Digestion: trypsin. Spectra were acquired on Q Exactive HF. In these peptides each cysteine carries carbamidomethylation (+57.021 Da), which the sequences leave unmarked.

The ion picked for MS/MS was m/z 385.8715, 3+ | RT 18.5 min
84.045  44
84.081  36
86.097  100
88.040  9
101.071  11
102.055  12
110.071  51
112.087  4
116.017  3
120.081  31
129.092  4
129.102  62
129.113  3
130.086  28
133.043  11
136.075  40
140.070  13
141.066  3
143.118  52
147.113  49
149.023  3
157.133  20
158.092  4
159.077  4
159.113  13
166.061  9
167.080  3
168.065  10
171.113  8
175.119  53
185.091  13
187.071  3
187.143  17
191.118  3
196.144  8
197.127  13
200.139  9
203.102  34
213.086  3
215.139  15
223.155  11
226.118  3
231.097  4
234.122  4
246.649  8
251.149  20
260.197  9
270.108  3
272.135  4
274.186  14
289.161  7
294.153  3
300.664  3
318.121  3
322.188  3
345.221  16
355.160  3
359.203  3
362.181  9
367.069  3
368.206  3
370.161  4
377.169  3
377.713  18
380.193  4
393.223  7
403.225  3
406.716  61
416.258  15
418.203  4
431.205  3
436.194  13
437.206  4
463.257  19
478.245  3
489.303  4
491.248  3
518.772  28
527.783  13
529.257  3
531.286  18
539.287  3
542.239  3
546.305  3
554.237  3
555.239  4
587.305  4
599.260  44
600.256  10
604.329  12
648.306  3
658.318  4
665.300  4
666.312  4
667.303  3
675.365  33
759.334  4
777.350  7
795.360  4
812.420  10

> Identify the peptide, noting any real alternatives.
{"TELHADQTIK": 0.99}

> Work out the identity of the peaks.
m/z 147.113: y1
m/z 260.197: y2
m/z 489.303: y4
m/z 604.329: y5
m/z 675.365: y6
m/z 812.420: y7
m/z 406.716: y7++
m/z 463.257: y8++
m/z 527.783: y9++
m/z 231.097: b2
m/z 667.303: b6
m/z 795.360: b7
m/z 129.102: y1-H2O
m/z 130.086: y1-NH3
m/z 587.305: y5-NH3
m/z 294.153: y5-NH3++
m/z 518.772: y9-H2O++
m/z 213.086: b2-H2O
m/z 777.350: b7-H2O
m/z 203.102: a2
m/z 380.193: precursor-NH3+++
m/z 322.188: internal-LHA
m/z 84.045: E-H2O immonium
m/z 84.081: K-NH3 immonium
m/z 86.097: L/I immonium
m/z 88.040: D immonium
m/z 101.071: Q immonium
m/z 102.055: E immonium
m/z 110.071: H immonium

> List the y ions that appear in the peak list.
y1, y2, y4, y5, y6, y7, y8 and y9.

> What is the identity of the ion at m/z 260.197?
You are looking at y2 at m/z 260.197, which corresponds to the last 2 residues (IK), charge 1+.